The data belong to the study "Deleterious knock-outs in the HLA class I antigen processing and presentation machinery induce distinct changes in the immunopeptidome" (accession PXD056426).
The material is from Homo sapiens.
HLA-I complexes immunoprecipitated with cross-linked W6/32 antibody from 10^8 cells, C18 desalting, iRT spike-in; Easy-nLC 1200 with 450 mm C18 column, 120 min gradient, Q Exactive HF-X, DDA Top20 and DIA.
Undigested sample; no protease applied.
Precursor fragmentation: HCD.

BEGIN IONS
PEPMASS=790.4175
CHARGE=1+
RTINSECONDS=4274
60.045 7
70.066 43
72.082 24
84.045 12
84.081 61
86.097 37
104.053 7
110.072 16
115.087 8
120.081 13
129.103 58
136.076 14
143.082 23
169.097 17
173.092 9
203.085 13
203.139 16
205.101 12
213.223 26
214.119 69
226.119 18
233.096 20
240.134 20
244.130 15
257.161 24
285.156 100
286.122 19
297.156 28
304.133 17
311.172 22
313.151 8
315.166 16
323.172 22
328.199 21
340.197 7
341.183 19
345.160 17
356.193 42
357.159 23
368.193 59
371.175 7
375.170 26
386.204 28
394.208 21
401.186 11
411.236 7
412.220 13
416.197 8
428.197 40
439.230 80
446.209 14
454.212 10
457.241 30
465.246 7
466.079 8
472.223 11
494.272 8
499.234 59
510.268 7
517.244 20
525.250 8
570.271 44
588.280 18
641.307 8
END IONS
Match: AAAATMALA
Assignment confidence: fair, 65%
Next best: AAAAATMAL (speculative, 25%)
Observed mass: 789.410 Da
Peak annotations (first sequence): y2 = 203.14 | b2 = 143.08 | b3 = 214.12 | b4 = 285.16 | b5 = 386.20 | b6 = 517.24 | b7 = 588.28 | b5-H2O = 368.19 | b6-H2O = 499.23 | b7-H2O = 570.27 | a2 = 115.09 | a4 = 257.16 | internal-AAT-H2O = 226.12 | internal-AAT = 244.13 | internal-ATM-H2O = 286.12 | internal-ATM = 304.13 | internal-AAAT = 315.17 | internal-AATM = 375.17 | imm(L/I) = 86.10 | imm(M) = 104.05